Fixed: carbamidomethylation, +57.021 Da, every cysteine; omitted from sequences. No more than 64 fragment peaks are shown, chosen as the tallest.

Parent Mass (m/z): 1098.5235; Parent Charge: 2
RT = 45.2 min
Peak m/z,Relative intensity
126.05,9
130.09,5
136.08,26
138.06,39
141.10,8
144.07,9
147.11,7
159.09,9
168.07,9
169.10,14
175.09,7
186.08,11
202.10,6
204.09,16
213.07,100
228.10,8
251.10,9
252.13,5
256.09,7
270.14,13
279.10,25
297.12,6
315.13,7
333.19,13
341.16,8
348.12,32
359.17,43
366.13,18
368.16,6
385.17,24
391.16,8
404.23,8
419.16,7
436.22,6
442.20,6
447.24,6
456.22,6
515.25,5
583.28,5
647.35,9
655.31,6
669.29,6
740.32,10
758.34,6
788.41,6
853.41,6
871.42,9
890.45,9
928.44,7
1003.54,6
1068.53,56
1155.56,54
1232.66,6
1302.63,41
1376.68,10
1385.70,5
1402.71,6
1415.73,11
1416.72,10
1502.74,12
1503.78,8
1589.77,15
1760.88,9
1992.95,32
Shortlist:
1) SASSASSLFSPSSTLFSSSR with O-linked sugar of composition HexNAc1 (+203.079 Da); the site is not settled: 90%
Neutral mass: 2195.032 Da
What each peak is: y5+ = 583.28, y10+ = 1068.53, y11+ = 1155.56, y12+ = 1302.63, y14+ = 1502.74, y15+ = 1589.77, b3-H2O+ = 228.10, b4-H2O+ = 315.13, HexNAc fragment = 138.06, HexNAc fragment = 144.07, HexNAc-2H2O = 168.07, HexNAc-H2O = 186.08, HexNAc = 204.09, Y0+ = 1992.95

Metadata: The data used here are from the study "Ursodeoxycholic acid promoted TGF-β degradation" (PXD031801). Source species: Mus musculus. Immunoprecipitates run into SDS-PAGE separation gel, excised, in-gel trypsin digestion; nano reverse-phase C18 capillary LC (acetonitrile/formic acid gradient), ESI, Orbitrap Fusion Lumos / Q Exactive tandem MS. Protein digestion was performed with trypsin. Note that the data were acquired on Orbitrap Fusion Lumos with HCD fragmentation.